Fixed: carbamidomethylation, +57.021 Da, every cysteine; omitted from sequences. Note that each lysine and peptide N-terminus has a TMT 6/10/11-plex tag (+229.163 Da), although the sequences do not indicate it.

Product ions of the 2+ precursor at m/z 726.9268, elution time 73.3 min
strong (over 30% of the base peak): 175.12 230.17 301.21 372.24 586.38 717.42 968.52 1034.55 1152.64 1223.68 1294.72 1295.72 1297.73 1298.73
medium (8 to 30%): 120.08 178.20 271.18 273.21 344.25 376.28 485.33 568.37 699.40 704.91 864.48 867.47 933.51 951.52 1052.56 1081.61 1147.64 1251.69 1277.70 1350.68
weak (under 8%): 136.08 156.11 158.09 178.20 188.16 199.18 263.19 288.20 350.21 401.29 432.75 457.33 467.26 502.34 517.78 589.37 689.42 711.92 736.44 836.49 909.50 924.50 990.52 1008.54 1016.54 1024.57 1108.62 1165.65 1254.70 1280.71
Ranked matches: {"AALTMFSTIIR": "secure, 99%"}
Formula: C63[13C]4H114N15[15N]O17S; Monoisotopic mass: 1451.8373 Da; Precursor mass error: +1.2 ppm; Cleavages seen: 10 of 10; Organism: Mus musculus; Measured neutral mass: 1451.839 Da
Explained peaks:
immonium F	120.08
y1-NH3	158.09
y1	175.12
cleaved tag	230.17
y2-NH3	271.18
a1	273.21
y2	288.20
b1	301.21
a2	344.25
b2	372.24
y3	401.29
a3	457.33
b3	485.33
y4	502.34
b4-H2O	568.37
b4	586.38
y5	589.37
a5	689.42
b5-H2O	699.40
b5	717.42
y6	736.44
a6	836.49
b6	864.48
y7	867.47
b7-H2O	933.51
b7	951.52
y8	968.52
a8	1024.57
b8-H2O	1034.55
b8	1052.56
y9	1081.61
b9-H2O	1147.64
y10	1152.64
b9	1165.65

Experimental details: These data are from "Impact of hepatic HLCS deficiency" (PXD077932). Sample source (organism): Mus musculus. Sample conditions: run type: fraction series; material: liver; genotype: Hlcs floxed; time: 24 h fasted; tmt mix: eGFP-injected control and iCre-injected Hlcs liver knockout; fraction: 23. Peptides were generated by digestion with trypsin. Instrument: Orbitrap Fusion Lumos, HCD.